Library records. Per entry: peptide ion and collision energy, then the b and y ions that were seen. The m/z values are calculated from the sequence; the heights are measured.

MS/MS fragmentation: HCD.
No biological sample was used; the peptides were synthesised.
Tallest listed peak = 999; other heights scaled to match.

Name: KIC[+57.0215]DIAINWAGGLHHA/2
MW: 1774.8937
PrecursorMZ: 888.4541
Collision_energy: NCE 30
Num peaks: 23
227.114 936 y(2)
242.186 174 b(2)
364.173 567 y(3)
402.217 125 b(3)
517.244 558 b(4)
534.278 190 y(5)
591.300 550 y(6)
630.328 420 b(5)
630.336 420 y(12)²⁺
662.337 573 y(7)
701.365 399 b(6)
767.865 214 y(14)²⁺
775.401 337 b(14)²⁺
814.449 279 b(7)
843.930 540 b(15)²⁺
848.416 443 y(8)
962.459 999 y(9)
1075.543 489 y(10)
1146.580 918 y(11)
1259.664 255 y(12)
1374.691 200 y(13)
1534.722 164 y(14)
1549.794 129 b(14)

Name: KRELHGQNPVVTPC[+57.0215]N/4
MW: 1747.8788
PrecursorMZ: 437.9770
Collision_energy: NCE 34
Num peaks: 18
133.061 169 y(1)
285.203 14 b(2)
293.091 45 y(2)
321.842 13 b(8)³⁺
332.698 19 b(5)²⁺
361.209 15 b(6)²⁺
387.216 14 b(10)³⁺
390.144 217 y(3)
425.238 71 b(7)²⁺
453.921 26 b(12)³⁺
482.260 999 b(8)²⁺
491.192 19 y(4)
530.786 97 b(9)²⁺
580.320 198 b(10)²⁺
629.854 128 b(11)²⁺
664.389 27 b(5)
680.378 46 b(12)²⁺
963.512 17 b(8)

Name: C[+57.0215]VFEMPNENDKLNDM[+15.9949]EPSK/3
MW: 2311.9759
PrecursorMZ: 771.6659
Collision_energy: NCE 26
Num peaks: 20
147.113 6 y(1)
260.106 399 b(2)
331.198 66 y(3)
407.175 107 b(3)
460.240 6 y(4)
536.217 116 b(4)
539.266 6 y(9)²⁺
607.276 52 y(5)
667.258 40 b(5)
718.322 17 y(12)²⁺
722.303 8 y(6)
775.344 25 y(13)²⁺
823.870 636 y(14)²⁺
836.345 35 y(7)
889.390 304 y(15)²⁺
949.430 23 y(8)
953.911 251 y(16)²⁺
1027.446 999 y(17)²⁺
1076.980 37 y(18)²⁺
1306.594 7 y(11)

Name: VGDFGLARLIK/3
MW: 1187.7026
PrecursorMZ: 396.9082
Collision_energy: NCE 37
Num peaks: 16
147.113 227 y(1)
157.097 74 b(2)
260.197 60 y(2)
272.124 7 b(3)
357.255 10 y(6)²⁺
373.281 34 y(3)
385.766 48 y(7)²⁺
459.300 64 y(8)²⁺
516.814 7 y(9)²⁺
529.382 62 y(4)
545.324 106 y(10)²⁺
600.419 352 y(5)
660.335 43 b(7)
713.503 186 y(6)
770.525 999 y(7)
917.593 135 y(8)